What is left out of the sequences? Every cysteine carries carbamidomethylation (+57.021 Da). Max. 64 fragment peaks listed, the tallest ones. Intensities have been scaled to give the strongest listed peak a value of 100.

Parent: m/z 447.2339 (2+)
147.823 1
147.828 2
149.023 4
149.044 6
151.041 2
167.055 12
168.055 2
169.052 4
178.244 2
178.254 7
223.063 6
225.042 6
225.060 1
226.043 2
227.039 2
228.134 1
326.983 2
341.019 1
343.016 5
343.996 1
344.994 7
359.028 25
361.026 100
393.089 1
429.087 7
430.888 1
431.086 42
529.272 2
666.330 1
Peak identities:
- y5, 529.272
- y6, 666.330
- b2, 228.134
Suggested sequence: VQHPNGNK
Match confidence: 0.35
Not ruled out: anything else, probability 0.65

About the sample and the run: This sample is of Homo sapiens origin. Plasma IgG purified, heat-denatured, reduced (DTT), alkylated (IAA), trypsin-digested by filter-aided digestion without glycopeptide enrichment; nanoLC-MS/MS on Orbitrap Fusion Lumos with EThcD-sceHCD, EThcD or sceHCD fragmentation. Enzyme: trypsin. The instrument in this experiment was Orbitrap Fusion Lumos; ions were fragmented by HCD.